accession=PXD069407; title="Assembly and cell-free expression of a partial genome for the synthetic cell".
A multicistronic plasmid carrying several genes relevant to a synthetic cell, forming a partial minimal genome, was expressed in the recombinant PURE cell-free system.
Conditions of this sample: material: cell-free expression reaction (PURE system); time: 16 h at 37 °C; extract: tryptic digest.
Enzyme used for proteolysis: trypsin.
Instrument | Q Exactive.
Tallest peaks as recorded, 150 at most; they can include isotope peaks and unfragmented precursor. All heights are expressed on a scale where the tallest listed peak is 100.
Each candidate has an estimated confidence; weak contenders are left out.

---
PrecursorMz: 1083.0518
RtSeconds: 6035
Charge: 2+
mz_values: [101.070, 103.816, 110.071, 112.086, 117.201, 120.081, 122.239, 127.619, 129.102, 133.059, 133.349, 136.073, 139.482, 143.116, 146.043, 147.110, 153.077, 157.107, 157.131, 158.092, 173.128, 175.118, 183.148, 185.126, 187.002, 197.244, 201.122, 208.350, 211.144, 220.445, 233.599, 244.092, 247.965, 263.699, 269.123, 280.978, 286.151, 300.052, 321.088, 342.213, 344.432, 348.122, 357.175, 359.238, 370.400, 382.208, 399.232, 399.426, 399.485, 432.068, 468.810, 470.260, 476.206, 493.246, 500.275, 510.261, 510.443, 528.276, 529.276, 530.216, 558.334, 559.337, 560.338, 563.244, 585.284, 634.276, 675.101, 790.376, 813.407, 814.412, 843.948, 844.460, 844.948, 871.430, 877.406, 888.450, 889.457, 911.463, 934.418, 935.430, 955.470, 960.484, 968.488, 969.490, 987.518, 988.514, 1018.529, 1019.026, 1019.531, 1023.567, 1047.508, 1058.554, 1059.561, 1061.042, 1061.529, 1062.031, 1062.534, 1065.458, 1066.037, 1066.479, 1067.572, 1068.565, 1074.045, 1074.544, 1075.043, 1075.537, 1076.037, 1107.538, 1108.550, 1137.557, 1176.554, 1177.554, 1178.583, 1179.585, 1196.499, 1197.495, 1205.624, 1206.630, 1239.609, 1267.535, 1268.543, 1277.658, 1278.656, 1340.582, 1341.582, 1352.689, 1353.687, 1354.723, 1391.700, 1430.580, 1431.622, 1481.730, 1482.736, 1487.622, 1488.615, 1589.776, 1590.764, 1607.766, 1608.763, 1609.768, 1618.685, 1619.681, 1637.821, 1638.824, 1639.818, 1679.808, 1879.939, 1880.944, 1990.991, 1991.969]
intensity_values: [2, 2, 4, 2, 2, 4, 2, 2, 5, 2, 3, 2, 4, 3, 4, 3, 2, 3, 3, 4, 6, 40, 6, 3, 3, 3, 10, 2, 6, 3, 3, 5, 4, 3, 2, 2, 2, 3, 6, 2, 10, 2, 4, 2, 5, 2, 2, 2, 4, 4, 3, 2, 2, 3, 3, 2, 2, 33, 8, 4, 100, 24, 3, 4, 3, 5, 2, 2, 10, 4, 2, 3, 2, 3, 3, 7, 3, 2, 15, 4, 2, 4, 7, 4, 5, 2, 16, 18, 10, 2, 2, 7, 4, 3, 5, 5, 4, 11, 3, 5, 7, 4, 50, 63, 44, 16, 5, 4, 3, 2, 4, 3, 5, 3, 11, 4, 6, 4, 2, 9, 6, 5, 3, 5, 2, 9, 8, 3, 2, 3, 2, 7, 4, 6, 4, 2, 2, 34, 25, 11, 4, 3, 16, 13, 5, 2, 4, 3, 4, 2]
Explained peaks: 101.070 [Imm-Q], 112.086 [Imm-R-17], 120.081 [Imm-F], 157.107 [y1-18], 157.131 [internal AL-28], 158.092 [y1-17], 175.118 [y1], 185.126 [internal AL], 269.123 [b2-17], 286.151 [b2], 342.213 [y3-17], 359.238 [y3], 382.208 [b3-17], 399.232 [b3], 510.261 [b4-18], 528.276 [b4], 529.276 [b4 iso1], 558.334 [y5], 559.337 [y5 iso1], 560.338 [y5 iso2], 813.407 [b7], 814.412 [b7 iso1], 871.430 [y8-17], 888.450 [y8], 889.457 [y8 iso1], 960.484 [b8], 987.518 [y9], 988.514 [y9 iso1], 1018.529 [y18^2+], 1019.026 [y18^2+ iso1], 1019.531 [y18^2+ iso2], 1058.554 [y10], 1059.561 [y10 iso1], 1074.045 [prec-18^2+], 1074.544 [prec-18^2+ iso1], 1075.043 [prec-18^2+ iso2], 1075.537 [prec-18^2+ iso3], 1107.538 [b9], 1108.550 [b9 iso1], 1178.583 [b10], 1179.585 [b10 iso1], 1205.624 [y11], 1206.630 [y11 iso1], 1277.658 [b11], 1278.656 [b11 iso1], 1352.689 [y12], 1353.687 [y12 iso1], 1391.700 [b12], 1481.730 [y13], 1482.736 [y13 iso1], 1607.766 [b14], 1608.763 [b14 iso1], 1609.768 [b14 iso2], 1637.821 [y15], 1638.824 [y15 iso1], 1639.818 [y15 iso2], 1879.939 [y17], 1880.944 [y17 iso1], 1990.991 [b18]
Matches: {"ERIEGVEFFAVNTDAQALR": "99%"}
Mods: none
Formula: C95H149N27O31
Error: -1.0 ppm
Bonds covered: 14 of 18
Protein match: Cell division protein FtsZ (ftsZ, P0A9A8)
Residues: 32-50
Residues whose order the peaks leave open: G5-V6, T13-D14, A15-Q16, A17-L18
Probably mixed in: TVMSEMGYAMMGSGVASGEDR (2+), giving 201.122 [b2], 476.206 [y4], 563.244 [y5], 634.276 [y6], 934.418 [y10], 1065.458 [y11], 1196.499 [y12], 1267.535 [y13], 1487.622 [y15]